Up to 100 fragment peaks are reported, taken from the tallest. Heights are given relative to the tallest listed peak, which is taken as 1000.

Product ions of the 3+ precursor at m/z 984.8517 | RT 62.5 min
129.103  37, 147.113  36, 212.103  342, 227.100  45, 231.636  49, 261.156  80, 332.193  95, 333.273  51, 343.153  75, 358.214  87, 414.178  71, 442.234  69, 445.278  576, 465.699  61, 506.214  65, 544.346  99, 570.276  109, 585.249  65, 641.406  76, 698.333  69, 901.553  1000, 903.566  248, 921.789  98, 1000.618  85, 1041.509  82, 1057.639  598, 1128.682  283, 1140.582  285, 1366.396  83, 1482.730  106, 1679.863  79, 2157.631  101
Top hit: LPESAAELTEVLNDPNMAGVPFLVLANK
Estimated confidence: 90%
Mods: none
Calculated monoisotopic mass: 2951.5314 Da
Precursor error: +0.6 ppm
Explained intensity: 78%
Bond coverage: 13 of 27
Protein: ADP-ribosylation factor-like protein 11 (ARL11, Q969Q4)
Species: Homo sapiens
Observed mass: 2951.533 Da
Stretches of unproven order: L1-E7, L8-E10, L12-D14, P15-M17, P21-L23
Fragment annotation: y1-H2O (129.103), y1 (147.113), PN internal (212.103), y2 (261.156), y3 (332.193), PFL internal (358.214), PNMA internal (414.178), y4 (445.278), y5 (544.346), PESAAE internal (585.249), PFLVLA internal (641.406), b7 (698.333), y8 (901.553), y9 (1000.618), b10 (1041.509), y10 (1057.639), y11 (1128.682), b11 (1140.582), b14 (1482.730)

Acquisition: This one is from Homo sapiens. The digest was prepared with trypsin. Which fragmentation method? HCD.